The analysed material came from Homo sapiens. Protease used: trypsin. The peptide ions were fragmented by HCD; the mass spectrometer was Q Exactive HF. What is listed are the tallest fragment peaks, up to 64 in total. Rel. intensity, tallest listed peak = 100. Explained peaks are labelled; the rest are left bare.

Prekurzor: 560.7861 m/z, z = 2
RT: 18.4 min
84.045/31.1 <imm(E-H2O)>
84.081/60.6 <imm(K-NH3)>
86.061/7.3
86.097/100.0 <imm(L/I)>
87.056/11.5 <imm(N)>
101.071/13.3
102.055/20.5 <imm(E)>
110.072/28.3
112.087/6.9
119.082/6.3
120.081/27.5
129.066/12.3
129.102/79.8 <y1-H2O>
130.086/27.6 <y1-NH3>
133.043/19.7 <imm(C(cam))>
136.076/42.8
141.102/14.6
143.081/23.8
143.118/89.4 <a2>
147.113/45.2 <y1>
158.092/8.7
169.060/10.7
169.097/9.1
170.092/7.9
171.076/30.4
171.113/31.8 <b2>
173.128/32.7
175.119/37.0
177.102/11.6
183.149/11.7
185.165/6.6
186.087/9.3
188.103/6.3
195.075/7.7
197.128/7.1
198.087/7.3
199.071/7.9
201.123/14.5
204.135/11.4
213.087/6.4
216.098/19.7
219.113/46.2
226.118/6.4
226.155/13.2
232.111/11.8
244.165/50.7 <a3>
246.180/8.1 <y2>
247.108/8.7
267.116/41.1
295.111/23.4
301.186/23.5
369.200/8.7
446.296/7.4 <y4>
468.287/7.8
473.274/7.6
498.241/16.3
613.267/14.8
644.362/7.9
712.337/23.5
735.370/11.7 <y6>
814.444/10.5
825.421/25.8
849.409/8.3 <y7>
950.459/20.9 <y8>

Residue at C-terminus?
Lysine (K).

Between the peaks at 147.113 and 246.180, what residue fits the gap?
Gap of 99.067 observed, consistent with residue mass 99.068 for valine (V).

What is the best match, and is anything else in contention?
AVTNC[+57.0215]ESLVK, probability 0.99

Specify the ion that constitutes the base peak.
m/z 86.097 represents imm(L/I), namely the immonium ion of leucine or isoleucine.

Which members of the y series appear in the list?
y1, y2, y4, y6, y7 and y8.

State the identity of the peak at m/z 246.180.
m/z 246.180 represents y2, namely the last 2 residues (VK), charge 1+.